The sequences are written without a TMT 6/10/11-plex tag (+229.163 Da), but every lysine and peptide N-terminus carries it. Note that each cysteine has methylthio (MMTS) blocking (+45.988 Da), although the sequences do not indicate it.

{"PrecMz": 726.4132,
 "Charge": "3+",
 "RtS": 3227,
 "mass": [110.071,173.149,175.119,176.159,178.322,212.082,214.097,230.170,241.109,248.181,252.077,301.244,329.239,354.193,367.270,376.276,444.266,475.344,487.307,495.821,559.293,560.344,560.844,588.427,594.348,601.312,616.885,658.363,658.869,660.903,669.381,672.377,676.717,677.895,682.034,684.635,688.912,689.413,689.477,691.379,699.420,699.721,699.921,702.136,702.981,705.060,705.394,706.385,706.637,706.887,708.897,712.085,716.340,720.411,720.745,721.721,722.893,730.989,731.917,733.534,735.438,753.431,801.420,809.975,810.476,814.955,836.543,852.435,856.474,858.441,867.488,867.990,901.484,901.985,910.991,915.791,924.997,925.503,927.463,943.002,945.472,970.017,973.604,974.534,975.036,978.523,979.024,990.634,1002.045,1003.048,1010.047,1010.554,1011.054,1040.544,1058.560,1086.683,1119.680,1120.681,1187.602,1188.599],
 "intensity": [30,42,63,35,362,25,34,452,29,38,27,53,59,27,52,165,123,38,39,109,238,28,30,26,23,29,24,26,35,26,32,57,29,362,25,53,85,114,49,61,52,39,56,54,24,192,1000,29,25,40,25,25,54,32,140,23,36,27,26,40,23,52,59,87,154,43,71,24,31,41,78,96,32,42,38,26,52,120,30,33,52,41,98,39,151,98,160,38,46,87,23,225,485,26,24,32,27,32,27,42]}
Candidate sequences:
* VDDLEGSLEQEKK (prob. 99%)
Elemental formula: C86[13C]12H164N19[15N]3O32 | Precursor mass error: -0.8 ppm | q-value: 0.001 | Precursor neutral mass: 2176.218 Da | Peptide ends: one end was not made by the enzyme | Order not fixed by the main ion series: Q10-E11
Peak labels: 230.170 = cleaved tag | 559.293 = b3 | 376.276 = y1 | 810.476 = y10++ isotope | 720.745 = precursor-NH3+++ | 444.266 = b2 | 689.413 = y8++ isotope | 495.821 = y4++ | 973.604 = y4-NH3 | 867.990 = y11++ isotope | 809.975 = y10++ | 688.912 = y8++ | 867.488 = y11++ | 329.239 = b1 | 801.420 = b5 | 672.377 = b4 | 301.244 = a1 | 367.270 = y2++ | 753.431 = y9++ | 945.472 = b7 | 924.997 = y12++ | 901.985 = b12++ isotope | 858.441 = b6 | 733.534 = y2 | 487.307 = y4-NH3++ | 990.634 = y4 | 1120.681 = y5 isotope | 720.411 = precursor-H2O+++ | 901.484 = b12++ | 927.463 = b7-H2O | 560.844 = y5++ isotope | 560.344 = y5++ | 1187.602 = b9 | 1119.680 = y5 | 1040.544 = b8-H2O | 1058.560 = b8 | 616.885 = y6++

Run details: The sample derives from Mus musculus. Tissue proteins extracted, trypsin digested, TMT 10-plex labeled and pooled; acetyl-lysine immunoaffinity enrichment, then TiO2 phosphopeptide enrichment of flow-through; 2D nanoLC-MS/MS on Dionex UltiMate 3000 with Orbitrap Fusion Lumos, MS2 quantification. Conditions of this sample: strain: C57BL/6J; material: quadriceps muscle; extract: TiO2 phosphopeptide enrichment (acetyl-lysine flow-through); sex: male; mixed groups: young, aged, aged + Corylin, pooled reference. Protease for the digest: trypsin. Instrument | Orbitrap Fusion Lumos.